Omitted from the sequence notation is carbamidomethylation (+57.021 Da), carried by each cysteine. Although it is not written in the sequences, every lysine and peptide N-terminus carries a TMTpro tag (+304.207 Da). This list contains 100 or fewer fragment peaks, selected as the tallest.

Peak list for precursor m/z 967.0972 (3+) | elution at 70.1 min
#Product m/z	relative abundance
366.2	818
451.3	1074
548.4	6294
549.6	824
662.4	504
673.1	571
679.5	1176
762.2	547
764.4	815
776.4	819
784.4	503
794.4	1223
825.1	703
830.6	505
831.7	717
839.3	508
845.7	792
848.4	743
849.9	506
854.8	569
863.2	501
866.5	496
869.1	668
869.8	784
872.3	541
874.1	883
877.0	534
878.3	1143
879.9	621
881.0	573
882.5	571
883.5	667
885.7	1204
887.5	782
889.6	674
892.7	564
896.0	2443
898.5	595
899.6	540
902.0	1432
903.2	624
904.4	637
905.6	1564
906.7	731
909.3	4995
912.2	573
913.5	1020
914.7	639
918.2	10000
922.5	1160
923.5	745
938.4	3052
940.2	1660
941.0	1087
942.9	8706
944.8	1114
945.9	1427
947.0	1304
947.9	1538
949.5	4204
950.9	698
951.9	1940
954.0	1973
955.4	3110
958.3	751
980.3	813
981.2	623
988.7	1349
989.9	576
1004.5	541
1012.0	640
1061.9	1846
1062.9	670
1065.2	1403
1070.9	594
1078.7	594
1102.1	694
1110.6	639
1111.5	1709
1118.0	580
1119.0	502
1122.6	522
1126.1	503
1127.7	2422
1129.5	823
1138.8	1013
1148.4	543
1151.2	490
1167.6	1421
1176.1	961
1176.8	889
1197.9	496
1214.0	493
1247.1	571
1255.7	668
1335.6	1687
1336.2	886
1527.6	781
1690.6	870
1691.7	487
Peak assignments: y1 at 451.3 | y2 at 548.4 | y2 M+1 at 549.6 | y3-17 at 662.4 | y3 at 679.5 | b10^2 at 764.4 | y4-18 at 776.4 | y4 at 794.4 | b12^2 at 889.6 | y5-18 at 904.4 | y5 at 922.5 | y5 M+1 at 923.5 | b14-18^2 or y14-98^2 at 980.3 | b15-98^2 at 1004.5 | b16-98^2 at 1061.9 | y7 at 1122.6 | b17-98^2 at 1127.7 | b17-18^2 at 1167.6 | b18-98^2 at 1176.1 | b17^2 at 1176.8 | b10 at 1527.6 | b11 at 1690.6 | b11 M+1 at 1691.7
Hits:
1. SVAS(+79.97)NQS(+79.97)EMEYSSLQDMPK (prob. 65%)
2. S(+79.97)VASNQS(+79.97)EMEYSSLQDMPK (prob. 15%)
3. S(+79.97)VAS(+79.97)NQSEMEYSSLQDMPK (prob. 10%)
The fragments leave the site open.

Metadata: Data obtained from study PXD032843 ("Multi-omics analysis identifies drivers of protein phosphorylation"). organism=Mus musculus. Sample details: strain: Collaborative Cross strains (mixed in multiplex); material: kidney; treatment: fasted 6 hours; extract: Fe-NTA phosphopeptide enrichment; multiplexed samples: male and female mice of 58 Collaborative Cross strains plus pooled reference. The digesting enzyme was trypsin. Spectra were acquired by CID fragmentation. Fragment m/z values are accurate only to about 0.5.